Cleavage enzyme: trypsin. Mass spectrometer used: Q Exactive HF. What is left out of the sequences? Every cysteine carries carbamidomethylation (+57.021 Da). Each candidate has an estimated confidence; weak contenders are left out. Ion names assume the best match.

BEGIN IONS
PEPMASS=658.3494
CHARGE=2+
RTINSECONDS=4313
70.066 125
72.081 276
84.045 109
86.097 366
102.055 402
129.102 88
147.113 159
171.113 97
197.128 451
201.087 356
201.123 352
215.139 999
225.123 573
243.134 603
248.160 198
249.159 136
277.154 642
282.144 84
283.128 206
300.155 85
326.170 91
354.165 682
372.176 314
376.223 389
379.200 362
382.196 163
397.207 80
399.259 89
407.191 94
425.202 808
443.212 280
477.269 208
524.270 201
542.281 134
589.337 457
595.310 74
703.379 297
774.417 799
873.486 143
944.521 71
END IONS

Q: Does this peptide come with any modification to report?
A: No, nothing to report.

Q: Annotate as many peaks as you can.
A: {"147.113": "y1 +K", "248.160": "y2 +T", "379.200": "y3 +M", "589.337": "y5 +PI", "703.379": "y6 +N", "774.417": "y7 +A", "873.486": "y8 +V", "944.521": "y9 +A", "243.134": "b2 +EL", "372.176": "b3 +E", "443.212": "b4 +A", "542.281": "b5 +V", "129.102": "y1-H2O", "225.123": "b2-H2O", "354.165": "b3-H2O", "425.202": "b4-H2O", "524.270": "b5-H2O", "595.310": "b6-H2O", "102.055": "a1", "215.139": "a2", "171.113": "internal-AV", "201.087": "internal-EA", "282.144": "internal-EAV-H2O", "300.155": "internal-EAV", "70.066": "Imm-P", "72.081": "Imm-V", "84.045": "Imm-E-H2O", "86.097": "Imm-L/I"}

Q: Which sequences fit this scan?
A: ELEAVANPIMTK
Assignment confidence: 99%
Next best: n/a

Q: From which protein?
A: Transcriptional coregulator SSA1 (SSA1, J9VZ70), residues 594 to 605.